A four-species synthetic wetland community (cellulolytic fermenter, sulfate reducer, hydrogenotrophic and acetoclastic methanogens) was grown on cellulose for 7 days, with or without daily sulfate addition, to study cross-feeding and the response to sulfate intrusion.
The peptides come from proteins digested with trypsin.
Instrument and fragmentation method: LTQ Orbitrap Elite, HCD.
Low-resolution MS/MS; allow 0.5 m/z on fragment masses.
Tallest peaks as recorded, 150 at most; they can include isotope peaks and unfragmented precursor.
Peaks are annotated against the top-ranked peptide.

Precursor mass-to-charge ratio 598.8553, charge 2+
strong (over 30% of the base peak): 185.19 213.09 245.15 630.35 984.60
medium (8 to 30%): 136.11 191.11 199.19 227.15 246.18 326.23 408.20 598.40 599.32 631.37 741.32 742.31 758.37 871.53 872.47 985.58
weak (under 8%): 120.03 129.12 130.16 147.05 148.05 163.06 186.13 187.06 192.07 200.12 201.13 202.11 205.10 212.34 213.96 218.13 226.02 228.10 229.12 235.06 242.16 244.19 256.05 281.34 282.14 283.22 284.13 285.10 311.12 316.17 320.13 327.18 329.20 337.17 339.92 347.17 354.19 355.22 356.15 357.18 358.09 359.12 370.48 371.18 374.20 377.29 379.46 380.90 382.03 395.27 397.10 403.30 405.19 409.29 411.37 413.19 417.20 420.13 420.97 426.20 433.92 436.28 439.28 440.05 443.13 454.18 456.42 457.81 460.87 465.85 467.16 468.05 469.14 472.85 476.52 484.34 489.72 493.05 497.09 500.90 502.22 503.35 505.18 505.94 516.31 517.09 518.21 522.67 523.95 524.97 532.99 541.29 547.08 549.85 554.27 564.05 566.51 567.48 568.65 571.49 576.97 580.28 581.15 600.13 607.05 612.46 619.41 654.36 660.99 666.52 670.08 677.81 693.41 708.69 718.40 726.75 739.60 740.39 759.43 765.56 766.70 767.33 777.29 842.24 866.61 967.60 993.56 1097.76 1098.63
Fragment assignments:
147.05: y1
218.13: y2
347.17: y3
630.35: y5
758.37: y6
871.53: y7
436.28: y7 2+
984.60: y8
213.09: b2
326.23: b3
439.28: b4
129.12: y1-H2O
329.20: y3-H2O
740.39: y6-H2O
741.32: y6-NH3
185.19: a2
631.37: y5 isotope
742.31: y6-NH3 isotope
759.43: y6 isotope
872.47: y7 isotope
985.58: y8 isotope
Peptide: VILIQPWEAK 99%
Modified residues: none | Precursor error: -0.4 ppm | Intensity explained: 42% | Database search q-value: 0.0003 | Source protein: Ribosome-recycling factor (frr, B8I6D5) | Species: Ruminiclostridium cellulolyticum | Neutral mass: 1195.696 Da | Order not fixed by the main ion series: V1-I2, P6-W7